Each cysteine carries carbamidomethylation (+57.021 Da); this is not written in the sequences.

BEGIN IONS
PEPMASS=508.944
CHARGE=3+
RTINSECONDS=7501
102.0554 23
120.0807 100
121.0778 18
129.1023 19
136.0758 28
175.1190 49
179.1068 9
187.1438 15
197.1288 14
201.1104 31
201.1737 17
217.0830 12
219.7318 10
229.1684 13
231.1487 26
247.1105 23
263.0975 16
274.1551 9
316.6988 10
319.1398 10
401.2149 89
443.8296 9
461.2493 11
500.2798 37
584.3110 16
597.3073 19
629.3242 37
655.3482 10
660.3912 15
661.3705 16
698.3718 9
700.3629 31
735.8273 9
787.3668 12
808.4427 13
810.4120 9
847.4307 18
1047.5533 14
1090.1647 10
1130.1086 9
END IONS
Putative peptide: QLVHSLFAEVPER - secure
Modifications: none
Elemental formula: C69H109N19O20
Matched intensity: 58%
Bonds covered: 7 of 12
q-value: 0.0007
Residues whose order the peaks leave open: Q1-H4, S5-L6, P11-E12
Fragment ions: 175.1190 y1 | 401.2149 y3 | 201.1104 y3++ | 500.2798 y4 | 629.3242 y5 | 700.3629 y6 | 847.4307 y7 | 1047.5533 y9 | 461.2493 b4-NH3 | 274.1551 b5-H2O++ | 661.3705 b6-NH3 | 808.4427 b7-NH3 | 197.1288 int VP | 102.0554 immonium E | 120.0807 immonium F

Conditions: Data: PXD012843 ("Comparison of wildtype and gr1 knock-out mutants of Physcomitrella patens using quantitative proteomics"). The analysed material came from Physcomitrium patens. The sample was digested using trypsin. Fragmentation: HCD; instrument: Q Exactive.